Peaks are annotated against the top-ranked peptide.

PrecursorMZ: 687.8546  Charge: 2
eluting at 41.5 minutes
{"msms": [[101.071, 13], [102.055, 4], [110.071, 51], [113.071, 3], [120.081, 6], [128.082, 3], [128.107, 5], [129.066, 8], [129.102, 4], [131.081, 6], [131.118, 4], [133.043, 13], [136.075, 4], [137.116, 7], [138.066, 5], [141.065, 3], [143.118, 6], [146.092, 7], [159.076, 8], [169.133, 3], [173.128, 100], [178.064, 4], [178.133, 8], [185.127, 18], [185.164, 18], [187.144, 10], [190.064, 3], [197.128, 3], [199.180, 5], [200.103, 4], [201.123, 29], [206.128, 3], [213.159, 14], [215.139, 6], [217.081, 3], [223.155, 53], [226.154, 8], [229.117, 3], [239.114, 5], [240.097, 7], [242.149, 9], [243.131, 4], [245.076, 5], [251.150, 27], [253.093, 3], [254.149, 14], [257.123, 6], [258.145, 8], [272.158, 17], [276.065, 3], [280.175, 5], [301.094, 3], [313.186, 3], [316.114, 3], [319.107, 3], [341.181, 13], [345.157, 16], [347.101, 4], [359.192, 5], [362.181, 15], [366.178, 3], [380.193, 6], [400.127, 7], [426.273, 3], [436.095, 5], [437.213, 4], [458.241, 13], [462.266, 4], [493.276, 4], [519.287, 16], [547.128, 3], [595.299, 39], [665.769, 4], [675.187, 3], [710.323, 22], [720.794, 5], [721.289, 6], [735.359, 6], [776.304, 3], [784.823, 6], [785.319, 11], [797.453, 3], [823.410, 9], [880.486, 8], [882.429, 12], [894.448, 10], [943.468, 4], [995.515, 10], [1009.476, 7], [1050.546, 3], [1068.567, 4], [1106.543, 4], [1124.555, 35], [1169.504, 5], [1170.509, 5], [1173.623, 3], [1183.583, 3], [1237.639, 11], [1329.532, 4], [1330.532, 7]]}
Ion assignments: 102.055 = imm E, 110.071 = imm H, 120.081 = imm F, 223.155 = a_2, 251.150 = b_2, 362.181 = b_3-H2O, 380.193 = b_3, 462.266 = y_4, 493.276 = b_4, 735.359 = y_6, 882.429 = y_7, 995.515 = y_8, 1106.543 = y_9-H2O, 1124.555 = y_9, 1237.639 = y_10
First choice: HIEIFTD[Carbamidomethyl]LSSR (low, 50%); else something else (low, 50%)
Measured neutral mass: 1373.695 Da

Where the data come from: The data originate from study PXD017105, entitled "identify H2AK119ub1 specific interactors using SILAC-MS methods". Source organism: Homo sapiens. Conditions of this sample: strain: HEK293T; material: nuclear extract pull-down; extract: mononucleosome pull-down, in-gel digest; bait: H2AK119ub1 mononucleosome and unmodified H2A mononucleosome mixed. The peptides result from digestion with trypsin. Instrument and fragmentation method: Q Exactive, HCD.